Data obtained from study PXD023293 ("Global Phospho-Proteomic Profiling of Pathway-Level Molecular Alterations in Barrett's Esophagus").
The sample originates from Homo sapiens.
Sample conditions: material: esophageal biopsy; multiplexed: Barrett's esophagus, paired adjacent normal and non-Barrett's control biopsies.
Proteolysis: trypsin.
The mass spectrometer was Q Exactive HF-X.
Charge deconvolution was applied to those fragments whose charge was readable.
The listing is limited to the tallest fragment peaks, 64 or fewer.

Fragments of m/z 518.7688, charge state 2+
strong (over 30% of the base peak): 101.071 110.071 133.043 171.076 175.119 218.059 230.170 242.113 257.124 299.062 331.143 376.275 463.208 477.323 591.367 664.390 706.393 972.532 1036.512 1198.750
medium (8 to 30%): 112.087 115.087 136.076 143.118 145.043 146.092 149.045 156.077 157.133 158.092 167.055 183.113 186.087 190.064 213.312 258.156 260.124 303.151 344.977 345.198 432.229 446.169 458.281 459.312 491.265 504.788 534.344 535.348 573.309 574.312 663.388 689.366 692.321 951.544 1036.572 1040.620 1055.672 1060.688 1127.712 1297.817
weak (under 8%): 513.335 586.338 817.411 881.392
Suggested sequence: C(+57.02)GLDNTK(+229.16), 98%
Calculated monoisotopic mass: 1035.5222 Da
Error: +0.8 ppm
Bond coverage: 5 of 6
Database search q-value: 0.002
Neutral mass: 1035.523 Da
Stretches of unproven order: C1-G2
Marked peaks:
230.170: intact tag
218.059: b2
376.275: y1
477.323: y2
706.393: y4
591.367: y3
133.043: a1
331.143: b3
190.064: a2
689.366: y4-NH3
303.151: a3
446.169: b4
459.312: y2-H2O